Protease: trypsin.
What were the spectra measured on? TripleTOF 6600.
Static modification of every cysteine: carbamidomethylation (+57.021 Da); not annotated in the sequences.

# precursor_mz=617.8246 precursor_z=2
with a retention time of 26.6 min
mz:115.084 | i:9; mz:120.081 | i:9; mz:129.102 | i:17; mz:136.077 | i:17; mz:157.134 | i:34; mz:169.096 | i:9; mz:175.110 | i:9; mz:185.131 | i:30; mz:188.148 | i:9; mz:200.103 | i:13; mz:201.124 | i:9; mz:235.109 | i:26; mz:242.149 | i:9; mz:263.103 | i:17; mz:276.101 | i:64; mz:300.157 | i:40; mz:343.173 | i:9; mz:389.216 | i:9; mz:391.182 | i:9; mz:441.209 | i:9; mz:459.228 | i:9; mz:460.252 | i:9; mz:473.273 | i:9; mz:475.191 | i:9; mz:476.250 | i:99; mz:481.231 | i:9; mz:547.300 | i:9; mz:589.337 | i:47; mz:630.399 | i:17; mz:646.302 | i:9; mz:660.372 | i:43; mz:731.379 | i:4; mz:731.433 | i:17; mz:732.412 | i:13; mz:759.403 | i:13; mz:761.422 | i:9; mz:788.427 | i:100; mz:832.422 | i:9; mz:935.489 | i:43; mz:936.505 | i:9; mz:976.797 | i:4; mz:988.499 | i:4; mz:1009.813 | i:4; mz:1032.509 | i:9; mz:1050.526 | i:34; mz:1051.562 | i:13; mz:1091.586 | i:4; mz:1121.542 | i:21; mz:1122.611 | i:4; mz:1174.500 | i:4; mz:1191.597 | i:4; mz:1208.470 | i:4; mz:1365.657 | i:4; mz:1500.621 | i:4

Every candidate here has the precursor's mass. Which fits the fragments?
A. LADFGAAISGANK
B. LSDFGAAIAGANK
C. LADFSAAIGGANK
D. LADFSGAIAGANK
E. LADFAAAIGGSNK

A, which is LADFGAAISGANK. The b and y ion matches total 11 for A, 4 for B, 7 for C, 8 for D and 6 for E.

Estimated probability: 99%
Assignments: 788.427 -> y9, 476.250 -> y5, 589.337 -> y6, 660.372 -> y7, 935.489 -> y10, 300.157 -> b3, 157.134 -> a2, 1050.526 -> y11, 185.131 -> b2, 235.109 -> internal-DF-CO, 1121.542 -> y12, 129.102 -> y1-H2O, 263.103 -> internal-DF, 200.103 -> internal-GAA, 759.403 -> b8, 120.081 -> immonium F, 201.124 -> internal-IS, 389.216 -> y4, 459.228 -> y5-NH3, 1032.509 -> y11-H2O